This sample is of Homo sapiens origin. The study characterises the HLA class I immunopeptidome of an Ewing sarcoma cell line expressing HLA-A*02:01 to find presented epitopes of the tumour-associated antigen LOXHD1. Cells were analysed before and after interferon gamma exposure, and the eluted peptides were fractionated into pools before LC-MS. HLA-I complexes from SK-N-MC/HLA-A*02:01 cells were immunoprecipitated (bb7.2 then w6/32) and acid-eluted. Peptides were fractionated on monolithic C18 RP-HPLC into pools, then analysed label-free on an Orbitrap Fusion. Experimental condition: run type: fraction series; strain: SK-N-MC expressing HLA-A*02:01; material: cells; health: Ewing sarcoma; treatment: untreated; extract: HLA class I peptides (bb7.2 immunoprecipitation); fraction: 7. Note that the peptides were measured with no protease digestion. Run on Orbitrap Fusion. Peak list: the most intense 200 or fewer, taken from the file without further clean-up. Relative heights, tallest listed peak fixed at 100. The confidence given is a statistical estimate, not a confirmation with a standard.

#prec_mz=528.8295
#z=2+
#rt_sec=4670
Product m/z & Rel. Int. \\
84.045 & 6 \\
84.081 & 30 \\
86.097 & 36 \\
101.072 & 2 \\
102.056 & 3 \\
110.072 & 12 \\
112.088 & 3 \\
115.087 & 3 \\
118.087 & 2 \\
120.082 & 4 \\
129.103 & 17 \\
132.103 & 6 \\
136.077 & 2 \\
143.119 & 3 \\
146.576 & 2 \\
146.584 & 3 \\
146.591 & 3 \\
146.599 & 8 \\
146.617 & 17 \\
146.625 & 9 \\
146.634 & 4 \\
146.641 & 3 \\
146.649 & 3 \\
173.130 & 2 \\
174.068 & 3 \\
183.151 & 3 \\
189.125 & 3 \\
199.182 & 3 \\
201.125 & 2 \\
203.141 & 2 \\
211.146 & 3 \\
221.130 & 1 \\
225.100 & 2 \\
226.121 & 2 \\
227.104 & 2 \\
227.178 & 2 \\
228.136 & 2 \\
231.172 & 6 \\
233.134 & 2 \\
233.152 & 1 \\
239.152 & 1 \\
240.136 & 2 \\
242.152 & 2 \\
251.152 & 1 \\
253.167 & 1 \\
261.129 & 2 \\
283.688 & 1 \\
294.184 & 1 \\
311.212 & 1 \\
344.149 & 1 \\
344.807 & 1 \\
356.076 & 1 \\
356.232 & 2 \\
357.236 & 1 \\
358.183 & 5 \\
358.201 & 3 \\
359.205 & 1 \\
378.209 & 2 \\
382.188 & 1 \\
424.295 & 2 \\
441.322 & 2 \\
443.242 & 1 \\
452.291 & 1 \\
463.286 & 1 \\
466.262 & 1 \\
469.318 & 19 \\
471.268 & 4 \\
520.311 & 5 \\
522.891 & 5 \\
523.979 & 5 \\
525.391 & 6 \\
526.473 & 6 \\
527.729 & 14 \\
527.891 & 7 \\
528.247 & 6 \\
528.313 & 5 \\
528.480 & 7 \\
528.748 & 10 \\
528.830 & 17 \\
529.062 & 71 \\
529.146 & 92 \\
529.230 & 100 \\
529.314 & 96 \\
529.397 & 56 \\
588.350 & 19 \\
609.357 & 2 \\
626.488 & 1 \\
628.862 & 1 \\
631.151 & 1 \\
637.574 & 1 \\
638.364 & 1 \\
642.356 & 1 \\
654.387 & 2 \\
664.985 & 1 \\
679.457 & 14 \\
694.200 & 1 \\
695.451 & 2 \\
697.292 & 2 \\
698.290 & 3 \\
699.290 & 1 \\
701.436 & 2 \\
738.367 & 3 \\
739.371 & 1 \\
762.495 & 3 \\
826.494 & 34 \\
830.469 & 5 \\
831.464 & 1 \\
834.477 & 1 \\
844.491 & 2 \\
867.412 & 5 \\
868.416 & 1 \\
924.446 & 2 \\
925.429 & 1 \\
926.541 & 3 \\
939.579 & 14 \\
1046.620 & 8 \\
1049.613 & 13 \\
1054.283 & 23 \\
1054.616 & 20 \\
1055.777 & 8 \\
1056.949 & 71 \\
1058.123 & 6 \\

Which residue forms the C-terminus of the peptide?
Residue: valine (V).

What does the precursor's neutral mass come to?
1055.644 Da [(m/z − 1.00728) × 2].

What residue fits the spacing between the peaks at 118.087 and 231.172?
A residue mass of 113.084, that of leucine or isoleucine (L/I), matches the observed gap of 113.085.

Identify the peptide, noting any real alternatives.
#1 KVQIPIM(ox)LV, probability 0.99

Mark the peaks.
84.05 imm. Q-NH3, 84.08 imm. K-NH3, 86.10 imm. L/I, 101.07 imm. Q, 118.09 y1, 211.15 b2-NH3, 231.17 y2, 283.69 b5²⁺, 356.23 b3, 357.24 b3 isotope, 358.18 internal PIM(ox), 378.21 y3, 441.32 a4, 452.29 b4-NH3, 469.32 b4, 471.27 internal IPIM(ox), 528.83 p²⁺, 588.35 y5, 679.46 b6, 701.44 y6, 762.50 b7-CH4SO, 826.49 b7, 939.58 b8

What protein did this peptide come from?
GTP-binding protein Rheb (RHEB, Q15382), residues 109 to 117.